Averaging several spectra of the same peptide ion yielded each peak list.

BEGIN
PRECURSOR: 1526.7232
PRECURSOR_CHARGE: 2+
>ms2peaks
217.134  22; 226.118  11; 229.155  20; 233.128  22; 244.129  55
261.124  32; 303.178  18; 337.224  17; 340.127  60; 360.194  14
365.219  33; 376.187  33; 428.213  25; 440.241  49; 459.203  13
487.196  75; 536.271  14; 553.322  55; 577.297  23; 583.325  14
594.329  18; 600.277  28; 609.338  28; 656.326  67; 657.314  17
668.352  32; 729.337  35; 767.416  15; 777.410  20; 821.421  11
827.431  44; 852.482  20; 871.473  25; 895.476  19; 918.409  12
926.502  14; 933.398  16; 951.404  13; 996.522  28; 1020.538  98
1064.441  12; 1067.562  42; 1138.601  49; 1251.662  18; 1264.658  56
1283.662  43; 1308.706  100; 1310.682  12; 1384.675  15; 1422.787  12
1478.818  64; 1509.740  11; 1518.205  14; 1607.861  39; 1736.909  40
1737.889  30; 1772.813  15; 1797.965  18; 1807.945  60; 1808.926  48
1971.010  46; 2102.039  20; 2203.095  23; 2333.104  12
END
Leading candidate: IVDDMFETMYAEEGIGLAATQVDIHQR, high, 99%
PTMs: none
Share of listed intensity explained: 47%
Cleavages seen: 18 of 26
Species: Escherichia coli
Annotated peaks:
| m/z | ion |
|---|---|
| 303.178 | y2 +QR |
| 440.241 | y3 +H |
| 553.322 | y4 +I |
| 668.352 | y5 +D |
| 767.416 | y6 +V |
| 895.476 | y7 +Q |
| 996.522 | y8 +T |
| 1067.562 | y9 +A |
| 1138.601 | y10 +A |
| 1251.662 | y11 +L |
| 1308.706 | y12 +G |
| 1478.818 | y14 +GI |
| 1607.861 | y15 +E |
| 1736.909 | y16 +E |
| 1807.945 | y17 +A |
| 1971.010 | y18 +Y |
| 2102.039 | y19 +M |
| 2203.095 | y20 +T |
| 951.404 | b8 |
| 933.398 | b8-H2O |
| 1064.441 | b9-H2O |
| 1518.205 | precursor-NH3²⁺ |
| 226.118 | internal AAT-H2O |
| 244.129 | internal AAT |
| 1737.889 | y16 isotope |
| 1808.926 | y17 isotope |

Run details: Organism: Escherichia coli. Peptides were fragmented with HCD.